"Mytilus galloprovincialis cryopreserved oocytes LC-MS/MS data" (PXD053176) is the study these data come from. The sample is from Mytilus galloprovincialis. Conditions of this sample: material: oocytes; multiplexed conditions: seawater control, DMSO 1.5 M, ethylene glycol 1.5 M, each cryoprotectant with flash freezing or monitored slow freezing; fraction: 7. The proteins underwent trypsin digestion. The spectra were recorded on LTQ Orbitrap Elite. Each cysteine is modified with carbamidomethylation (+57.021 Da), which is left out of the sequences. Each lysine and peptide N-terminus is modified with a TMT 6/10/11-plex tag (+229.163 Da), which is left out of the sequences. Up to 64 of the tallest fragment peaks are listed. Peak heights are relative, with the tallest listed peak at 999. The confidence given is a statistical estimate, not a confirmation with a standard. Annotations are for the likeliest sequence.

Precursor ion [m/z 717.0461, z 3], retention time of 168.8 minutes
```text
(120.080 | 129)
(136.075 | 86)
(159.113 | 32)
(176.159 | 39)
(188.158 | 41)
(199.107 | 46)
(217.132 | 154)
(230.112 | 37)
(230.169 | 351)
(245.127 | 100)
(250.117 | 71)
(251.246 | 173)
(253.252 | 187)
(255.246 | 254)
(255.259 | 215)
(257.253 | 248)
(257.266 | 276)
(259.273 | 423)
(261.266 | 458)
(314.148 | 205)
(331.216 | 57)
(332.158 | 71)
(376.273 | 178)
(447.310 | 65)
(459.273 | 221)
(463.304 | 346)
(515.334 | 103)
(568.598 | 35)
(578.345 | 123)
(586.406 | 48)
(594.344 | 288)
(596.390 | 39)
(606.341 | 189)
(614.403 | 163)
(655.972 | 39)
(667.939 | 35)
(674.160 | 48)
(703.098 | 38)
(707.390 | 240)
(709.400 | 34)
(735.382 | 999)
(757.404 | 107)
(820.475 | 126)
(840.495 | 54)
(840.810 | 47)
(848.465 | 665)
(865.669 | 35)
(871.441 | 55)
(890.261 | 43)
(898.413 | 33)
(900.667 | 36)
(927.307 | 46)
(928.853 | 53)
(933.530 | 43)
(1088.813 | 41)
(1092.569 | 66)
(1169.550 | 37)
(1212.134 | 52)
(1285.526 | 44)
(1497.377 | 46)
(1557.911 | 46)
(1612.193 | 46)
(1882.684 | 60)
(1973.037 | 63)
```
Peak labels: 120.08 is imm(F); 136.08 is imm(Y); 230.17 is tag ion; 314.15 is internal PFS-18; 331.22 is b1; 332.16 is internal PFS; 376.27 is y1; 459.27 is b2; 463.30 is y2; 578.35 is a3; 594.34 is y3; 606.34 is b3; 707.39 is a4; 735.38 is b4; 757.40 is y4; 820.48 is a5; 848.47 is b5; 871.44 is y5
Best match: TQFELPFSVNYMSK
Certainty: confident, 99%
Modifications: only the fixed ones | Formula: C94[13C]8H155N19[15N]2O27S | Intensity explained: 51%
Likely interfering peptide: ALTVPELTQQMFDAK, charge 3, m/z 717.40; its peaks: 447.31 is y2; 515.33 is b3; 614.40 is b4; 709.40 is y4; 840.50 is b6